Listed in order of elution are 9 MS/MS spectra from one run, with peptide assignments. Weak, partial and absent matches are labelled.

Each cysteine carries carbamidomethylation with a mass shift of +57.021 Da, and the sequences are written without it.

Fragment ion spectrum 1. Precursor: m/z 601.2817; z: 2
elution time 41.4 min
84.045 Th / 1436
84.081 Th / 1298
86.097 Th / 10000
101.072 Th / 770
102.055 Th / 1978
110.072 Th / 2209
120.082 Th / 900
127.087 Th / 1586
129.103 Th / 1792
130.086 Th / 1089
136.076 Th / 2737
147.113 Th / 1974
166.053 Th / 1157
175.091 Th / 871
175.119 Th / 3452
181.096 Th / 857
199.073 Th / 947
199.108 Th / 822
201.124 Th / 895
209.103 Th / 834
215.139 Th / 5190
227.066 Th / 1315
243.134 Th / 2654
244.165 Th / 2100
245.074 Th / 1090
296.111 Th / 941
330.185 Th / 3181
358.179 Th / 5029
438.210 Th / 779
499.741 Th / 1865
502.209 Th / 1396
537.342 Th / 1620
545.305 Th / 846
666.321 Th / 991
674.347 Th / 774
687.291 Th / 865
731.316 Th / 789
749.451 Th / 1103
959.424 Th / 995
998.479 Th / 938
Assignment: none found

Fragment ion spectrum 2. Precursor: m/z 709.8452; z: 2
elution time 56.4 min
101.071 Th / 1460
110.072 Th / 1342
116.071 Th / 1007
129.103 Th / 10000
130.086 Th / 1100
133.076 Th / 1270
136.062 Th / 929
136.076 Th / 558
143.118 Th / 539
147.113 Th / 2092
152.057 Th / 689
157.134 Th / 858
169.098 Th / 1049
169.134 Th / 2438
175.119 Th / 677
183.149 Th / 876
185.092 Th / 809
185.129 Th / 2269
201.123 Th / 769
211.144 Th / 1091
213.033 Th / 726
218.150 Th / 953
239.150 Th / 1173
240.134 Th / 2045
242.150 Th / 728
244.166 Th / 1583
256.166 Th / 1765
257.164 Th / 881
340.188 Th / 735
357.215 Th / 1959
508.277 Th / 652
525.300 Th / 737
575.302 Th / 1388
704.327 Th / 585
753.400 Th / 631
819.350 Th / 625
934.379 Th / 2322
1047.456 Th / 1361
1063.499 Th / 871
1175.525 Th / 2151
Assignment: no reliable match

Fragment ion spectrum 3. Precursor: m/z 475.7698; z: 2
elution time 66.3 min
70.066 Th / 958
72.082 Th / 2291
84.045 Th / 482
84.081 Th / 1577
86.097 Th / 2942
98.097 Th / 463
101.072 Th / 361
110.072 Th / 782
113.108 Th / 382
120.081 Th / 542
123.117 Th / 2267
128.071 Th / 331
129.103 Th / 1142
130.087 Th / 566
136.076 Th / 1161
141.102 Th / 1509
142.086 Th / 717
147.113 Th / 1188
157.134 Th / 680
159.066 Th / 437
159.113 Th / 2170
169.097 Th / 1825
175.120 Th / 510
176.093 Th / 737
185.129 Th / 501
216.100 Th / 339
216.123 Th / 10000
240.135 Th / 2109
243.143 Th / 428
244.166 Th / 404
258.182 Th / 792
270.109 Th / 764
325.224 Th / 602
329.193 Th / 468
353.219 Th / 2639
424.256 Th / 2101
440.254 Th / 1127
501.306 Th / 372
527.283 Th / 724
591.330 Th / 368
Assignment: unidentified

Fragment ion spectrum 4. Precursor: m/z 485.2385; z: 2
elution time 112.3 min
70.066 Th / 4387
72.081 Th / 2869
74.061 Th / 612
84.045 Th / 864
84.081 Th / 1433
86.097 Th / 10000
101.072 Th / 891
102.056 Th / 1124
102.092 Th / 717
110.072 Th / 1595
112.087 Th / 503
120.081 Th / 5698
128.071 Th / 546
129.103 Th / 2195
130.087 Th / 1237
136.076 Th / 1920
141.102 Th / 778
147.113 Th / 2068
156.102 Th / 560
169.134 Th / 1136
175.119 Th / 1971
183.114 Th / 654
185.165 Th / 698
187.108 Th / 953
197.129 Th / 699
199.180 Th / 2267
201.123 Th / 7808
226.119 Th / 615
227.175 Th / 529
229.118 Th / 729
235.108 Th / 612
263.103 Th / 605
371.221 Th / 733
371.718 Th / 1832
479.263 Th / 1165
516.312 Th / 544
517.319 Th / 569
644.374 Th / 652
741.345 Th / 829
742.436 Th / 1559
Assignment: DIFDFGQK (25%) / something unlisted (75%)
Fragment ions: y1 = 147.113; y4 = 479.263; y6 = 741.345; b2 = 229.118; y1-18 = 129.103; y1-17 = 130.087; a2 = 201.123; int FD-28 = 235.108; int FD = 263.103; imm(Q-17) = 84.045; imm(K-17) = 84.081; imm(L/I) = 86.097; imm(Q) = 101.072; imm(F) = 120.081

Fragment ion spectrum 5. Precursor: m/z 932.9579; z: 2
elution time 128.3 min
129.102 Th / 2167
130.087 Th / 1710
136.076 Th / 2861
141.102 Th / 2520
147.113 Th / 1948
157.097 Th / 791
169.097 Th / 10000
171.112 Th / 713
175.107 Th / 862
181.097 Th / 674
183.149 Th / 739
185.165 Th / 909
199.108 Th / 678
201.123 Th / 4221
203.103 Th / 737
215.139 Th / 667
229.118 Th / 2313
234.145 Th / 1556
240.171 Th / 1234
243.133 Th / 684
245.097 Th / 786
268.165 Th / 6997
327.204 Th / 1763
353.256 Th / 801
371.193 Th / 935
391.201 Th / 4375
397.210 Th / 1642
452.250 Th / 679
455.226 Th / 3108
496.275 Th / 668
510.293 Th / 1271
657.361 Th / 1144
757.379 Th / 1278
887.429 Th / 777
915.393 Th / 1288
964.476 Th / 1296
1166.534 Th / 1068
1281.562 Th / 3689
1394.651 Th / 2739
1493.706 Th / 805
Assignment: unidentified

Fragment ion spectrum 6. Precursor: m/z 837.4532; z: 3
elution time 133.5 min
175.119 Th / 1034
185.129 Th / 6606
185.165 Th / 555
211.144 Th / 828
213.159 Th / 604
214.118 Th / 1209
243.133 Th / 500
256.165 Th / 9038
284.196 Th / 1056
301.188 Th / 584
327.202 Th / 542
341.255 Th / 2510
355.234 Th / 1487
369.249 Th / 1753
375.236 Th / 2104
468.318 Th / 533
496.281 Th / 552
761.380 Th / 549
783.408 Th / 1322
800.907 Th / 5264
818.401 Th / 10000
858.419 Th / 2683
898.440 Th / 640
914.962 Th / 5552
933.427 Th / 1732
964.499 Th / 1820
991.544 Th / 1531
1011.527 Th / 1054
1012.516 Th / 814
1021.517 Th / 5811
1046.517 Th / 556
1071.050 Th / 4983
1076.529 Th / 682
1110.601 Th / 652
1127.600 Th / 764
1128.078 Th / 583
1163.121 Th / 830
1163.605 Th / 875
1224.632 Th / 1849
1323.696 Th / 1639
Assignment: no peptide assigned
Several fragments fit a peptide of similar m/z: LAAIVNVIDGNRVQIDGPSSDVTR (3+), giving y1 = 175.119; b2 = 185.129; b3 = 256.165; b4 = 369.249; y3 = 375.236; b5 = 468.318; y7 = 761.380; y8 = 818.401; y9 = 933.427; y10 = 1046.517

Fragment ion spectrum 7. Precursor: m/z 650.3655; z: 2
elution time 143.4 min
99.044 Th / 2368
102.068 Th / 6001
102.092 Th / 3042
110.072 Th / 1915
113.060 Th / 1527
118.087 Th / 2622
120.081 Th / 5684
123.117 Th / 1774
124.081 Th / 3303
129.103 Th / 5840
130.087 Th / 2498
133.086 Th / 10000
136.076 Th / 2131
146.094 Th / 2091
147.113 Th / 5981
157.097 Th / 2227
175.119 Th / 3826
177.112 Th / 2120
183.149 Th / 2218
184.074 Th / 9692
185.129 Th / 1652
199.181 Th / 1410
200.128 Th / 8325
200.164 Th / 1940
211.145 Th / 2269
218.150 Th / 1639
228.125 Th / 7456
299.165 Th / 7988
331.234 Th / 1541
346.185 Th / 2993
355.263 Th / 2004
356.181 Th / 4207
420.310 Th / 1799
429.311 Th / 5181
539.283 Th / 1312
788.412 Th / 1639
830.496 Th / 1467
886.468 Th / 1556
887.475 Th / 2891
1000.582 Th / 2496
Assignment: unassigned

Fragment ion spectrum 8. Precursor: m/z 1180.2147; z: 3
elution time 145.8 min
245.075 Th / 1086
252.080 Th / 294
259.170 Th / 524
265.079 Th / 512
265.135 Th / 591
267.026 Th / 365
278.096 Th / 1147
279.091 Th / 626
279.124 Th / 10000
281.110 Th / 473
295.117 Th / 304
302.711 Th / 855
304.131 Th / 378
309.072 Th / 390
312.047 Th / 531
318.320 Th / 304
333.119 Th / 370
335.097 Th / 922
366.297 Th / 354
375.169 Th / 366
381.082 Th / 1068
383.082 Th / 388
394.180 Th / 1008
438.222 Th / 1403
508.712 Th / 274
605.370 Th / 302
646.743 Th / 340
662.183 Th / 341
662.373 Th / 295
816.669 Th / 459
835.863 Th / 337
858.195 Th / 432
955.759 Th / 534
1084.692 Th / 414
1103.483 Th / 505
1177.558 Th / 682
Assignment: unidentified

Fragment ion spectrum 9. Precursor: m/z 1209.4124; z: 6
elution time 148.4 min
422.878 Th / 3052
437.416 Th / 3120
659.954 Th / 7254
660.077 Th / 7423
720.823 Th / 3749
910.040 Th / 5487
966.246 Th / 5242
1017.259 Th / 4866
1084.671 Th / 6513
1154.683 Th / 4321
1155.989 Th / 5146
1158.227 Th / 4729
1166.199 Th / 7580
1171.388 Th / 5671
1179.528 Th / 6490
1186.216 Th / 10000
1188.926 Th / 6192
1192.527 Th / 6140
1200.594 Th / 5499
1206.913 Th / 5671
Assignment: unidentified

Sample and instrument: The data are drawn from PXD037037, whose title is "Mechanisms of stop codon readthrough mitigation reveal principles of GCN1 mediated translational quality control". Species in the dataset: Caenorhabditis elegans and Homo sapiens. Digestion was done with trypsin. Instrument: Q Exactive HF (fragmentation by HCD).